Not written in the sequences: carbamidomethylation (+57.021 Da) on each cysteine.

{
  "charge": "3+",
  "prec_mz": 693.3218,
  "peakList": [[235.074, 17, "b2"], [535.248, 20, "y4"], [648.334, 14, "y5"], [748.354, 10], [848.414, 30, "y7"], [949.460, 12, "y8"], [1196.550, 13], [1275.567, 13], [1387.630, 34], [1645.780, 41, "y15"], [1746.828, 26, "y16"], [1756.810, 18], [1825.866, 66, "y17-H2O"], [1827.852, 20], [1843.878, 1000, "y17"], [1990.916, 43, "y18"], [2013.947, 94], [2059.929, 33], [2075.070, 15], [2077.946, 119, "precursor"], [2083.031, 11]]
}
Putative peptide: SM[Oxidation]PTSQSHGSLTAELWDSK [90%]
Molecular formula: C87H136N24O33S | Theoretical neutral mass: 2076.9422 Da | Precursor error: +0.6 ppm | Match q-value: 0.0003 | From protein: Protein PRRC2C (Prrc2c, Q3TLH4) | Taxon: Mus musculus | Measured neutral mass: 2076.944 Da

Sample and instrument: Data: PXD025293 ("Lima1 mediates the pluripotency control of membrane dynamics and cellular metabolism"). The sample was obtained from Mus musculus. Conditions of this sample: treatment: proximity-dependent biotinylation of Lima1 interactors; extract: anti-biotin antibody enrichment of biotinylated peptides. The enzyme used for digestion was trypsin. Measured on timsTOF Pro. Processing: isotope clusters collapsed and converted to charge 1; other peaks left as measured.